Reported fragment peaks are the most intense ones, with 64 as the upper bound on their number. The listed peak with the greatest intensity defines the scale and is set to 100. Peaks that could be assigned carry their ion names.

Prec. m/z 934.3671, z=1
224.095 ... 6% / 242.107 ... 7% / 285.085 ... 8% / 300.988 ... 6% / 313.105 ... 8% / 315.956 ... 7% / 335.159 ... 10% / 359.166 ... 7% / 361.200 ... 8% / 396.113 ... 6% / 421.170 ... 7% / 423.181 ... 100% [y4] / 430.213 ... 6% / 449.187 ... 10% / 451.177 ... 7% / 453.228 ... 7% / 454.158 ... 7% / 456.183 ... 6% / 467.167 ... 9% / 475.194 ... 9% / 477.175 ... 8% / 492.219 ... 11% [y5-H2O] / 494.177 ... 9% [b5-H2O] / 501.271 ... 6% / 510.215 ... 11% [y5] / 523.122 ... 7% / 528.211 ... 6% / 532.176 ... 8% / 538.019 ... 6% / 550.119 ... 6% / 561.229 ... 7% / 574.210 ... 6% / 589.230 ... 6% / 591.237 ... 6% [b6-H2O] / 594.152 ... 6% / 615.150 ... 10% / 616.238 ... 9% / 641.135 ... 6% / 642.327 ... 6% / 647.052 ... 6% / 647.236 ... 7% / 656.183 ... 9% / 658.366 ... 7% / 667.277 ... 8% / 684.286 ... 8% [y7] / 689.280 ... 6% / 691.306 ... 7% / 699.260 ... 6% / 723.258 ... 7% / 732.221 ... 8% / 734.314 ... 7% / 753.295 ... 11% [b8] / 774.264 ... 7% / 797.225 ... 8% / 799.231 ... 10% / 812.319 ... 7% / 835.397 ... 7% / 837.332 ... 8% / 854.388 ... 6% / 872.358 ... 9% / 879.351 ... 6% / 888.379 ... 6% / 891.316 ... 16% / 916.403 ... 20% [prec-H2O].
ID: YSSSSPGSY
Conf.: 99%
Elemental formula: C40H55N9O17; Theoretical neutral mass: 933.3716 Da; Share of listed intensity explained: 30%; From protein: Single-stranded DNA-binding protein 4 (SSBP4, Q9BWG4); Species: Homo sapiens; Order not fixed by the main ion series: Y1-S2, P6-S8

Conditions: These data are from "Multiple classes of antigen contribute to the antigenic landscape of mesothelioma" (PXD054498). In terms of species, the sample is from Homo sapiens. Sample conditions: material: pleural effusion cells; clinical group: epithelioid malignant pleural mesothelioma; extract: HLA class I peptides (W6/32 immunoprecipitation). The peptides went into the measurement without being digested by a protease. MS/MS acquired on Bruker Daltonics timsTOF series.